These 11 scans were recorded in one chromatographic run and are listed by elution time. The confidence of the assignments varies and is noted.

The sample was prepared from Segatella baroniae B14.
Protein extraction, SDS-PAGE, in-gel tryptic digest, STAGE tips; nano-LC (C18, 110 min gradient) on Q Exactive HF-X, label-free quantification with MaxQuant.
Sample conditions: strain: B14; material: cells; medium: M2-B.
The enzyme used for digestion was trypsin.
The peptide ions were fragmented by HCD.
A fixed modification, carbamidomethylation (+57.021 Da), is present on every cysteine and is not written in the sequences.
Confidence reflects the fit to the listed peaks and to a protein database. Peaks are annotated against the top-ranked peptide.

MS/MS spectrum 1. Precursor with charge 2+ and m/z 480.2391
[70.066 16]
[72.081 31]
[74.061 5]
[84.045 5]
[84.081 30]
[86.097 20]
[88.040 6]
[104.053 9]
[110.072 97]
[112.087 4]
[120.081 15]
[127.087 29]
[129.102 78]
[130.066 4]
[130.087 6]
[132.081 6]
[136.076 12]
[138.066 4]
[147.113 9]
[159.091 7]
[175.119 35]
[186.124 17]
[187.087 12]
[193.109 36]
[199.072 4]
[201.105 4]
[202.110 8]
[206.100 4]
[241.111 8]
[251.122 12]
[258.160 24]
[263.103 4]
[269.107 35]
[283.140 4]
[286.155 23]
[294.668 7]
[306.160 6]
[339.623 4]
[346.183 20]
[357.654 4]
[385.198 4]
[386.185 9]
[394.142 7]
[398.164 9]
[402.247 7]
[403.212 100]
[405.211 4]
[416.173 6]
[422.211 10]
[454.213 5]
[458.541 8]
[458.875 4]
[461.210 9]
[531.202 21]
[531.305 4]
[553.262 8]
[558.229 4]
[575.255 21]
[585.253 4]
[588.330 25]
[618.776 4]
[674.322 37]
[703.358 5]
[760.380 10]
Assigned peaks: y1 = 175.12 | y3 = 346.18 | y4 = 461.21 | y5 = 575.26 | y6 = 674.32 | b2 = 286.16 | y5-NH3 = 558.23 | a2 = 258.16 | imm V = 72.08 | imm R-NH3 = 112.09 | imm W = 159.09
Matches:
1. VWVNN(+0.98)GNR - 0.98
Mass error: +1.6 ppm
Share of listed intensity explained: 22%
Bond coverage: 5 of 7
Organism: Segatella baroniae
Measured neutral mass: 958.464 Da

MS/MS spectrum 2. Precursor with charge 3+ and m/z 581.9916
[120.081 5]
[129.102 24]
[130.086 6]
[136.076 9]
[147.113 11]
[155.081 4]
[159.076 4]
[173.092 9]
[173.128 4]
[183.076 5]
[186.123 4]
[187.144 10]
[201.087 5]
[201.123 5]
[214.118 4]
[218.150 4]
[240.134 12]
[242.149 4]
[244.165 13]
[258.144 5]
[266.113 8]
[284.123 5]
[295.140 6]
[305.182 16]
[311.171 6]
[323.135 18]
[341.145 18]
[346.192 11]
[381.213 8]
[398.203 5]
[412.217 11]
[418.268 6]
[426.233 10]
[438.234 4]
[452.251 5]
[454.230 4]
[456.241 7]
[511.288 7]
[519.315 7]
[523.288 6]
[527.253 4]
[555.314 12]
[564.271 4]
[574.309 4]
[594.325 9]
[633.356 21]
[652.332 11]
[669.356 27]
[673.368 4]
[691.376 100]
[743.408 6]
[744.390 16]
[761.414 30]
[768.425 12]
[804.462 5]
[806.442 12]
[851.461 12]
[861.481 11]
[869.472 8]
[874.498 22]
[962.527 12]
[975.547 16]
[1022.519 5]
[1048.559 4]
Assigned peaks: y1 = 147.11 | y2 = 218.15 | y3 = 305.18 | y4 = 418.27 | y5 = 519.32 | y6 = 633.36 | y7 = 761.41 | y7^2+ = 381.21 | y8 = 874.50 | y9 = 975.55 | b2 = 258.14 | b4 = 456.24 | b5 = 555.31 | b6 = 669.36 | b7 = 768.43 | b8 = 869.47 | y1-H2O = 129.10 | y1-NH3 = 130.09 | y2-NH3 = 201.12 | y7-NH3 = 744.39 | b2-H2O = 240.13 | b4-H2O = 438.23 | b6-NH3 = 652.33 | b8-H2O = 851.46 | b8-H2O^2+ = 426.23 | int(SA) = 159.08 | int(VN-CO) = 186.12 | int(VN) = 214.12 | int(IQ) = 242.15 | int(PTVN) = 412.22 | int(PTVNV) = 511.29
Matches:
1. KEPTVNVTIQNTISAK at M+1 - 0.99
Share of listed intensity explained: 51%
Bond coverage: 13 of 15
Organism: Segatella baroniae
Measured neutral mass: 1742.953 Da (M+1 peak)

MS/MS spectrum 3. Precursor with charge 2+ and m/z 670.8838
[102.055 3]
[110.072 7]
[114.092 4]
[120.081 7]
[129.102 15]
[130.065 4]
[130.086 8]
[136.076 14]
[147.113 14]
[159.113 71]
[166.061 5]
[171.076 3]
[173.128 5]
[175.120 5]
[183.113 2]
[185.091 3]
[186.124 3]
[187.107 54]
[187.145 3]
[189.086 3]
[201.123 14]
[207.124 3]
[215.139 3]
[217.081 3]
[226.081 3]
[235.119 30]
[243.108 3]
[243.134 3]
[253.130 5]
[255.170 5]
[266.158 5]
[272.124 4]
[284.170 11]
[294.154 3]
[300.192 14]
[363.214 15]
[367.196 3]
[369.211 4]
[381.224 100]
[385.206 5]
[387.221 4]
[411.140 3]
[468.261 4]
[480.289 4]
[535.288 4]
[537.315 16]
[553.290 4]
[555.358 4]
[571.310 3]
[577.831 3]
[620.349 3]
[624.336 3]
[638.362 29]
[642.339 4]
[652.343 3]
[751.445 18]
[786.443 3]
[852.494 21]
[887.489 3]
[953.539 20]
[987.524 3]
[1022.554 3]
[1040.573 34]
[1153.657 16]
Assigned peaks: y1 = 147.11 | y2 = 284.17 | y3 = 381.22 | y4 = 480.29 | y5 = 537.32 | y6 = 638.36 | y7 = 751.45 | y8 = 852.49 | y9 = 953.54 | y10 = 1040.57 | y11 = 1153.66 | b2 = 187.11 | b3 = 300.19 | b4 = 387.22 | y1-H2O = 129.10 | y1-NH3 = 130.09 | y3-H2O = 363.21 | y6-H2O = 620.35 | y10-H2O = 1022.55 | b4-H2O = 369.21 | b6-H2O = 571.31 | a2 = 159.11 | int(ST-H2O) = 171.08 | int(LS-CO) = 173.13 | int(LS-H2O) = 183.11 | int(TL-CO) = 187.15 | int(ST) = 189.09 | int(LS) = 201.12 | int(PH-CO) = 207.12 | int(TL) = 215.14 | int(PH) = 235.12 | imm H = 110.07
Matches:
1. SVLSTTLTGVPHK at M+1 - 0.99
Share of listed intensity explained: 81%
Bond coverage: 11 of 12
Organism: Segatella baroniae
Measured neutral mass: 1339.753 Da (M+1 peak)

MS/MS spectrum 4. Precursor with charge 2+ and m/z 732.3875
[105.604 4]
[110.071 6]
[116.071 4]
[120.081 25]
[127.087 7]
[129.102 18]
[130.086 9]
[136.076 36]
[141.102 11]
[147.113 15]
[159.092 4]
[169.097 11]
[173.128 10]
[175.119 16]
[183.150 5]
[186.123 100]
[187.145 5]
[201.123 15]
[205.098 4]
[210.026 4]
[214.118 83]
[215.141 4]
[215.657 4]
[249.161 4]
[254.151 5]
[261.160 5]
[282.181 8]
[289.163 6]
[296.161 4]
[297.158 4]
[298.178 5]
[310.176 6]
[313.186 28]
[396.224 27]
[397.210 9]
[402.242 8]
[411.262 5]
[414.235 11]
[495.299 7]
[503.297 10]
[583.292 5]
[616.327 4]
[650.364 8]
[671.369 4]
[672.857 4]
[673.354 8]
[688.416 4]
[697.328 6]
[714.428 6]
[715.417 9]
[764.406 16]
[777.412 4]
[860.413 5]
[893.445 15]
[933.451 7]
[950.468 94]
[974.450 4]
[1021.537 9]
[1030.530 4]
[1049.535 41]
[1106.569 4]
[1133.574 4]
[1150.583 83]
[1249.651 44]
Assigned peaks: y1 = 175.12 | y2 = 289.16 | y3 = 402.24 | y4 = 503.30 | y5 = 650.36 | y6 = 764.41 | y7 = 893.45 | y8 = 950.47 | y9 = 1049.54 | y10 = 1150.58 | y11 = 1249.65 | b2 = 214.12 | b3 = 313.19 | b4 = 414.24 | y11-H2O^2+ = 616.33 | b3-NH3 = 296.16 | b4-H2O = 396.22 | b4-NH3 = 397.21 | a2 = 186.12 | int(VT-CO) = 173.13 | int(VT) = 201.12 | imm F = 120.08
Matches:
1. NVVTVGENFTLNR at M+1 - 0.99
Share of listed intensity explained: 70%
Bond coverage: 11 of 12
Organism: Segatella baroniae
Measured neutral mass: 1462.760 Da (M+1 peak)

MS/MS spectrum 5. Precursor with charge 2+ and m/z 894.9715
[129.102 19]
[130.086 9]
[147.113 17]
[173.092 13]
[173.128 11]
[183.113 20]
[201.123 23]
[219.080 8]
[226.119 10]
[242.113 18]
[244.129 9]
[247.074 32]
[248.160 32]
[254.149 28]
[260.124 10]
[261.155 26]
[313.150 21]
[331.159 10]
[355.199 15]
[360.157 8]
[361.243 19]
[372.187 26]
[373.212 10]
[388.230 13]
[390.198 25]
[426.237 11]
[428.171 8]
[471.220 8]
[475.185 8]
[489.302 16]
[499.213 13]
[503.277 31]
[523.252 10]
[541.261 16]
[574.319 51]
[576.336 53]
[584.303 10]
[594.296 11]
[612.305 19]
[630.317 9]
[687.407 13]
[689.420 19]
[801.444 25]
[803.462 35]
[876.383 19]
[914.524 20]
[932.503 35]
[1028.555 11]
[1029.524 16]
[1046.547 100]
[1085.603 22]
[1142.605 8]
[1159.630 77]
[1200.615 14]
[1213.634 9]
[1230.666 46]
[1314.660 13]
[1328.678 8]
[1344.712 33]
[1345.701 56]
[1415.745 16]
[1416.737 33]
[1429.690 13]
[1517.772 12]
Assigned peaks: y1 = 147.11 | y2 = 248.16 | y3 = 361.24 | y4 = 489.30 | y5 = 576.34 | y6 = 689.42 | y7 = 803.46 | y8 = 932.50 | y9 = 1046.55 | y10 = 1159.63 | y11 = 1230.67 | y12 = 1345.70 | y13 = 1416.74 | y14 = 1517.77 | b2 = 201.12 | b4 = 373.21 | y1-H2O = 129.10 | y1-NH3 = 130.09 | y9-NH3 = 1029.52 | y10-NH3 = 1142.61 | y11-NH3 = 1213.63 | y12-NH3 = 1328.68 | b2-H2O = 183.11 | b3-H2O = 254.15 | b4-H2O = 355.20 | b5-H2O = 426.24 | b6-H2O = 541.26 | a2 = 173.13 | int(AT) = 173.09 | int(ATA-H2O) = 226.12 | int(SAT-H2O) = 242.11 | int(ATA) = 244.13 | int(SAT) = 260.12 | int(SATA) = 331.16 | int(LNEN) = 471.22
Matches:
1. LSATAN(+0.98)ALNENLSQITK - 0.98
Mass error: +1.1 ppm
Share of listed intensity explained: 61%
Bond coverage: 15 of 16
Organism: Segatella baroniae
Measured neutral mass: 1787.928 Da

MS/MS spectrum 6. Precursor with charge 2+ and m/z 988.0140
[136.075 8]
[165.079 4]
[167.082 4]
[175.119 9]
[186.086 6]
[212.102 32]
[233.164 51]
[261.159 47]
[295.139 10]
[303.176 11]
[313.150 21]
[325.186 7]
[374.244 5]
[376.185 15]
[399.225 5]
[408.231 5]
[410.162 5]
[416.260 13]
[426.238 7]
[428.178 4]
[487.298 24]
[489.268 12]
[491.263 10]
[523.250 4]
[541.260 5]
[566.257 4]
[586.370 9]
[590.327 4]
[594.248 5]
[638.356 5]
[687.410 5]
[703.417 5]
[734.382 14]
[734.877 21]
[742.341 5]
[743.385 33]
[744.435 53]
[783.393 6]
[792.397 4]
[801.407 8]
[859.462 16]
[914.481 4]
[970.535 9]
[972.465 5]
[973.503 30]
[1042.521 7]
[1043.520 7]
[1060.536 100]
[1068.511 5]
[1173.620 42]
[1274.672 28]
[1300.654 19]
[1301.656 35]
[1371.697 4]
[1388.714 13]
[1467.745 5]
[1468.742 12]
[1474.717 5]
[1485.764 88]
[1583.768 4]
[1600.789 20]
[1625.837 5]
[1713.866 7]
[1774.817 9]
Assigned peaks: y1 = 175.12 | y2 = 303.18 | y3 = 416.26 | y4 = 487.30 | y5 = 586.37 | y6 = 687.41 | y7 = 744.44 | y8 = 859.46 | y9 = 973.50 | y10 = 1060.54 | y11 = 1173.62 | y12 = 1274.67 | y13 = 1388.71 | y14 = 1485.76 | y14^2+ = 743.39 | y15 = 1600.79 | y16 = 1713.87 | b2 = 261.16 | b3 = 374.24 | b4 = 489.27 | b7 = 801.41 | y10-H2O = 1042.52 | y14-H2O = 1467.75 | y14-NH3 = 1468.74 | y14-H2O^2+ = 734.38 | y14-NH3^2+ = 734.88 | y15-NH3 = 1583.77 | a2 = 233.16 | int(PN) = 212.10 | int(PNT-H2O) = 295.14 | int(PNT) = 313.15 | int(FLD) = 376.19 | int(DPNT) = 428.18 | y10-H2O isotope = 1043.52
Matches:
1. LFLDPNTLSNDGTVALQR at M+1 - 0.99
Share of listed intensity explained: 79%
Bond coverage: 16 of 17
Organism: Segatella baroniae
Measured neutral mass: 1974.013 Da (M+1 peak)

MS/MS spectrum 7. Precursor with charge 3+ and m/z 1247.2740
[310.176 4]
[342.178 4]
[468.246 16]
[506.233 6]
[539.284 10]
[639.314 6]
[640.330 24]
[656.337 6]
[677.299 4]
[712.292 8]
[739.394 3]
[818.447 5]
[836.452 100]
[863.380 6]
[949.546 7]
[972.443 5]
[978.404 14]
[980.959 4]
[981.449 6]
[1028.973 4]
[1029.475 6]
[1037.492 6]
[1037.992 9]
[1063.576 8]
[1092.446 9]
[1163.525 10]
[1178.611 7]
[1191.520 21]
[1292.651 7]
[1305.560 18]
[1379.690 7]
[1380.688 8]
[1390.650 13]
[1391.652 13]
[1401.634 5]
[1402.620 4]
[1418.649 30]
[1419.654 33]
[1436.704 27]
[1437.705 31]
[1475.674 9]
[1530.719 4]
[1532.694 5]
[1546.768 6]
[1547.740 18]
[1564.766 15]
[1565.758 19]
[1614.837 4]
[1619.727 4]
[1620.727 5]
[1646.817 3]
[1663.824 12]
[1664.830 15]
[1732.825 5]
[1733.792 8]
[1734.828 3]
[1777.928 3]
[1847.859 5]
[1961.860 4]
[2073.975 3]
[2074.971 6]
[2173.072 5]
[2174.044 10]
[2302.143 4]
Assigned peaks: y2 = 310.18 | y4 = 468.25 | y5 = 539.28 | y6 = 640.33 | y7 = 739.39 | y8 = 836.45 | y9 = 949.55 | y10 = 1063.58 | y11 = 1178.61 | y12 = 1292.65 | y13 = 1379.69 | y14 = 1436.70 | y15 = 1564.77 | y16 = 1663.82 | y28^2+ = 1437.71 | b4 = 506.23 | b6 = 677.30 | b7 = 863.38 | b8 = 978.40 | b9 = 1092.45 | b10 = 1191.52 | b11 = 1305.56 | b12 = 1418.65 | b13 = 1475.67 | b14 = 1532.69 | b15 = 1619.73 | b16 = 1732.83 | b18^2+ = 980.96 | b19 = 2073.98 | b19^2+ = 1037.49 | b20 = 2173.07 | y8-H2O = 818.45 | y14-NH3 = 1419.65 | y15-H2O = 1546.77 | y15-NH3 = 1547.74 | y16-NH3 = 1646.82 | y23-NH3 = 2302.14 | b12-NH3 = 1401.63 | b18-NH3^2+ = 972.44 | b19-NH3^2+ = 1028.97 | a10 = 1163.53 | a12 = 1390.65 | int(LNN) = 342.18 | b19-NH3^2+ isotope = 1029.48 | b19^2+ isotope = 1037.99 | y13 isotope = 1380.69 | a12 isotope = 1391.65 | y15 isotope = 1565.76 | b15 isotope = 1620.73 | y16 isotope = 1664.83 | b19 isotope = 2074.97
Matches:
1. FRSDGNWDNVNIGGSLNNLVQGSNDNIPVTAGTYK at M+3 - 0.80
2. FRSDGNWDNVNIGGSLN(+0.98)NLVQGSNDNIPVTAGTYK at M+2 - 0.10
3. FRSDGNWDNVNIGGSLNN(+0.98)LVQGSNDNIPVTAGTYK at M+2 - 0.05
The 1 Da shift has two readings: isotope or deamidation.
Organism: Segatella baroniae
Measured neutral mass: 3738.800 Da (M+3 peak)

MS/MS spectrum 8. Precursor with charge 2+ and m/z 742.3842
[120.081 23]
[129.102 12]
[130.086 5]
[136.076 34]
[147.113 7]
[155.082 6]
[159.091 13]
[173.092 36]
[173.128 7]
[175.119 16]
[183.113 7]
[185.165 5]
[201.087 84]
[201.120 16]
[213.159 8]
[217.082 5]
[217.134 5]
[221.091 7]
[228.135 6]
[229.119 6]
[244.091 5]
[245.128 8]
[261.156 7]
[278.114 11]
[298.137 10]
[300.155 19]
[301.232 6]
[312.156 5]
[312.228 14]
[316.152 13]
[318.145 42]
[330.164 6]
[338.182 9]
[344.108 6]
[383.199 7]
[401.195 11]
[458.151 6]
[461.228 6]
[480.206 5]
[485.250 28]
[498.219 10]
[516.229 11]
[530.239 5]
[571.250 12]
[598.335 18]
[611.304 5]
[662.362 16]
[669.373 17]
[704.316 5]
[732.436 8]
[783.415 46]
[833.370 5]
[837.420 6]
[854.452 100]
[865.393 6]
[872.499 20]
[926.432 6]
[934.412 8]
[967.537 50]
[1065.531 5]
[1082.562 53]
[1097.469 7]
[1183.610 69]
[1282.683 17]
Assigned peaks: y1 = 175.12 | y2 = 338.18 | y3 = 485.25 | y4 = 598.34 | y5 = 669.37 | y6 = 783.42 | y7 = 854.45 | y8 = 967.54 | y9 = 1082.56 | y10 = 1183.61 | y11 = 1282.68 | b2 = 201.09 | b3 = 300.16 | b5 = 516.23 | y7-NH3 = 837.42 | y9-NH3 = 1065.53 | b5-H2O = 498.22 | b6-H2O = 611.30 | a2 = 173.09 | int(TD) = 217.08 | int(EV) = 229.12 | int(EVT-H2O) = 312.16 | int(VTD) = 316.15 | int(EVT) = 330.16 | imm F = 120.08 | imm Y = 136.08
Matches:
1. AEVTDIANAIFYR at M+1 - 0.99
Share of listed intensity explained: 67%
Bond coverage: 11 of 12
Organism: Segatella baroniae
Measured neutral mass: 1482.754 Da (M+1 peak)

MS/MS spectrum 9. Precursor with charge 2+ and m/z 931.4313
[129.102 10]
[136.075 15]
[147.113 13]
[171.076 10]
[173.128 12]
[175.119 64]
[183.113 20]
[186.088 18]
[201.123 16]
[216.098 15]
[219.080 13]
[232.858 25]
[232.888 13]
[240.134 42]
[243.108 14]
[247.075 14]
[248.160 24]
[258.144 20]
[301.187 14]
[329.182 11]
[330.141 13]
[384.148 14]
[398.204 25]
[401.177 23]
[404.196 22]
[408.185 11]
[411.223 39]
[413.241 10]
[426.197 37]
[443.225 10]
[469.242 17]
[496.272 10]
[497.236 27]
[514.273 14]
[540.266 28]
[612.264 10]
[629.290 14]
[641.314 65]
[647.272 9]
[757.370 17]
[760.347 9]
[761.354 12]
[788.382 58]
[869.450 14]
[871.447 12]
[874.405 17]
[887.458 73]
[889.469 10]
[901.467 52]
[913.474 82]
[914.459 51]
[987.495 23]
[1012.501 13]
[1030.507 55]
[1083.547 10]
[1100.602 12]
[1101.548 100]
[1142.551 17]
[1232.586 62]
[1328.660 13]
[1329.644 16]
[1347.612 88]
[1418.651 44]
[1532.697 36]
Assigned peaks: y1 = 147.11 | y2 = 248.16 | y3 = 411.22 | y4 = 540.27 | y5 = 641.31 | y6 = 788.38 | y7 = 901.47 | y8 = 1030.51 | y9 = 1101.55 | y10 = 1232.59 | y11 = 1347.61 | y12 = 1418.65 | y13 = 1532.70 | b2 = 201.12 | b3 = 258.14 | b4 = 329.18 | b5 = 443.23 | b7 = 629.29 | y1-H2O = 129.10 | y8-H2O = 1012.50 | b2-H2O = 183.11 | b3-H2O = 240.13 | b5-NH3 = 426.20 | b6-NH3 = 497.24 | b7-NH3 = 612.26 | a2 = 173.13 | a4 = 301.19 | int(AN) = 186.09 | int(SGA) = 216.10 | int(DM-CO) = 219.08 | int(GAN) = 243.11 | int(DM) = 247.08 | int(SGAN) = 330.14 | imm Y = 136.08
Matches:
1. LSGANADMAELFTEYTK at M+1 - 0.90
Share of listed intensity explained: 61%
Bond coverage: 15 of 16
Organism: Segatella baroniae
Measured neutral mass: 1860.848 Da (M+1 peak)

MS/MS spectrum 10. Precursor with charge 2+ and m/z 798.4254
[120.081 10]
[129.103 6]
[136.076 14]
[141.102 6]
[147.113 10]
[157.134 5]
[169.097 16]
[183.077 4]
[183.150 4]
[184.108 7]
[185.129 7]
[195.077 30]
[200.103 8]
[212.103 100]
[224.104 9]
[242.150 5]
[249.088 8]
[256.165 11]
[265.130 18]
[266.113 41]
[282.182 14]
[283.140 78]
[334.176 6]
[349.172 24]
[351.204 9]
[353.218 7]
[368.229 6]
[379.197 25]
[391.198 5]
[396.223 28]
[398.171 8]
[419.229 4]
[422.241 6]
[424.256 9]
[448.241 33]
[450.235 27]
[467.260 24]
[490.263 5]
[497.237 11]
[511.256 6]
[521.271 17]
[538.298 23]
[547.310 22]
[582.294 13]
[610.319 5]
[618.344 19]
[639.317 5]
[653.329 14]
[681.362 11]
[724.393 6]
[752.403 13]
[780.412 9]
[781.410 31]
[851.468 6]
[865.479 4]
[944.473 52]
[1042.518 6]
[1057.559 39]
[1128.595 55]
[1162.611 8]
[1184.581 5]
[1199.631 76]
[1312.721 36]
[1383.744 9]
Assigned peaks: y1 = 147.11 | y3 = 349.17 | y4 = 448.24 | y5 = 547.31 | y6 = 618.34 | y7 = 781.41 | y8 = 944.47 | y9 = 1057.56 | y10 = 1128.60 | y11 = 1199.63 | y12 = 1312.72 | y13 = 1383.74 | b2 = 212.10 | b3 = 283.14 | b4 = 396.22 | b5 = 467.26 | b6 = 538.30 | y1-H2O = 129.10 | b2-NH3 = 195.08 | b3-H2O = 265.13 | b3-NH3 = 266.11 | b4-NH3 = 379.20 | b5-NH3 = 450.24 | b6-NH3 = 521.27 | a2 = 184.11 | a4 = 368.23 | int(PA-CO) = 141.10 | int(AL-CO) = 157.13 | int(PA) = 169.10 | int(AL) = 185.13 | int(ALA) = 256.17 | int(PAL) = 282.18 | int(YAV) = 334.18 | int(PALA) = 353.22 | int(YYA) = 398.17 | int(AAIY) = 419.23 | int(PALAA) = 424.26 | int(YYAV) = 497.24 | int(AIYY) = 511.26 | imm Y = 136.08
Matches:
1. NPALAAIYYAVVSDK at M+1 - 0.99
Share of listed intensity explained: 84%
Bond coverage: 12 of 14
Organism: Segatella baroniae
Measured neutral mass: 1594.836 Da (M+1 peak)

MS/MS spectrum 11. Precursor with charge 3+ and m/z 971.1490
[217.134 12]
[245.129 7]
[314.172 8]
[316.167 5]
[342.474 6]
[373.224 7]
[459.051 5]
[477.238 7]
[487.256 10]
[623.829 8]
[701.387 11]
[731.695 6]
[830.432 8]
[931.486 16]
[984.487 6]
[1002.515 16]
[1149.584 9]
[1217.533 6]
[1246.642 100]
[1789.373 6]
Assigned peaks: y3 = 373.22 | y4 = 487.26 | y6 = 701.39 | y7 = 830.43 | y8 = 931.49 | y9 = 1002.52 | y10 = 1149.58 | y11 = 1246.64 | y11^2+ = 623.83 | b3 = 314.17 | b4 = 477.24 | int(PF-CO) = 217.13 | int(PF) = 245.13 | int(PFA) = 316.17
Matches:
1. ALEYYFLM(+15.99)DAFGNIPFATELTNPTR at M+1 - 0.85
2. ALEYYFLM(+15.99)DAFGN(+0.98)IPFATELTNPTR - 0.05
The 1 Da shift has two readings: isotope or deamidation.
Share of listed intensity explained: 86%
Bond coverage: 10 of 24
Organism: Segatella baroniae
Measured neutral mass: 2910.425 Da (M+1 peak)